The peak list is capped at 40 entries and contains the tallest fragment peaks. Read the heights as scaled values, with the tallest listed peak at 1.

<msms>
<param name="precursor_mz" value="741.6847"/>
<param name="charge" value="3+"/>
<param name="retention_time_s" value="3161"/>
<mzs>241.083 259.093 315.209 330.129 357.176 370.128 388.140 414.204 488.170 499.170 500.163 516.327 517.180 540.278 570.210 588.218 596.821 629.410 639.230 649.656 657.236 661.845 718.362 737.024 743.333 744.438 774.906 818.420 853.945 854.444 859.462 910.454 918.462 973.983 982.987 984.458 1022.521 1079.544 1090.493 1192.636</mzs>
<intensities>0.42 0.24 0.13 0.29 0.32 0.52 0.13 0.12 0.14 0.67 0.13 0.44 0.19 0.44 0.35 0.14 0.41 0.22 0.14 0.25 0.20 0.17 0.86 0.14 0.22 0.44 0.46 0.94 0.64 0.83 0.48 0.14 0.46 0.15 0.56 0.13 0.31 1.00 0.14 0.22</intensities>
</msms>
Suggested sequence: EEEEASLNEIGYDDIGGVRK (99%)
Molecular formula: C93H147N25O38
Calculated monoisotopic mass: 2222.0339 Da
Precursor error: -0.7 ppm
Cleavages seen: 13 of 19
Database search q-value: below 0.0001
Precursor neutral mass: 2222.032 Da
Residues whose order the peaks leave open: N8-E9, G16-K20
Explained peaks:
241.083,b2-18
259.093,b2
315.209,y6^2
330.129,int EEA
357.176,int LNE
370.128,b3-18
388.140,b3
499.170,b4-18
516.327,y5
517.180,b4
540.278,y10^2
570.210,b5-18
588.218,b5
596.821,y11^2
629.410,y6
657.236,b6-18
718.362,y13^2
744.438,y7
774.906,y14^2
818.420,y15^2
853.945,y16^2
854.444,y16^2 13C
859.462,y8
918.462,y17^2
973.983,y18-18^2
982.987,y18^2
1022.521,y9
1079.544,y10
1192.636,y11

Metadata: This sample is of Adineta vaga origin. Experimental condition: material: whole animal soluble protein extract. Protease: trypsin. The peptides were measured on timsTOF Pro.